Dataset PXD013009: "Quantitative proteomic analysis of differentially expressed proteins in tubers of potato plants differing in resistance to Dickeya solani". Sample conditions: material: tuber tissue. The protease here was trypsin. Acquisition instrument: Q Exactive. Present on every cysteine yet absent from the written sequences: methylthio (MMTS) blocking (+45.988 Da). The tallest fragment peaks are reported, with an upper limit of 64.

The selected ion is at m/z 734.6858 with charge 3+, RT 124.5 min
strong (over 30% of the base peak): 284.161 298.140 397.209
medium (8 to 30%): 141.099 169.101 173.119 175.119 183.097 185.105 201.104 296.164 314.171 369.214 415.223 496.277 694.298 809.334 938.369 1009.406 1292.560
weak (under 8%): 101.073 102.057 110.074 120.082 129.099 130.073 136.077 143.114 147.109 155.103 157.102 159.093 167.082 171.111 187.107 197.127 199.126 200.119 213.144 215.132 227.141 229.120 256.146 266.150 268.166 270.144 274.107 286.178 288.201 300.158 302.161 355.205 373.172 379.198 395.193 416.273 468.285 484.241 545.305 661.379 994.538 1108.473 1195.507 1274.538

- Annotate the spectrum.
  y(1) (175.119); y(2) (288.201); y(4) (545.305); y(5) (694.298); y(6) (809.334); y(7) (938.369); y(8) (1009.406); y(9) (1108.473); y(10) (1195.507); y(11) (1292.560); b(3) (314.171); b(4) (415.223); y(3)-NH3²⁺ (200.119); y(11)-H2O (1274.538); b(3)-H2O (296.164); b(4)-H2O (397.209); b(5)-H2O (496.277); a(3) (286.178); VA internal (171.111); SV internal (187.107); VP internal (197.127); EV internal (229.120); VPS-H2O internal (266.150); VPA internal (268.166); VPS internal (284.161); PAE internal (298.140); TVPA internal (369.214); PSVAE internal (484.241)

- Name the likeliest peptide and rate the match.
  {"[Acetyl]-ASLTVPAEVPSVAEDCEQLR": 0.99}

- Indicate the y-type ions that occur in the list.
  y1, y2, y4, y5, y6, y7, y8, y9, y10 and y11.

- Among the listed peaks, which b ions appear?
  b3 and b4.

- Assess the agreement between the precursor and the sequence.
  The expected m/z is 734.6854, making the error +0.5 ppm.

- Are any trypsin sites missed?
  No missed sites.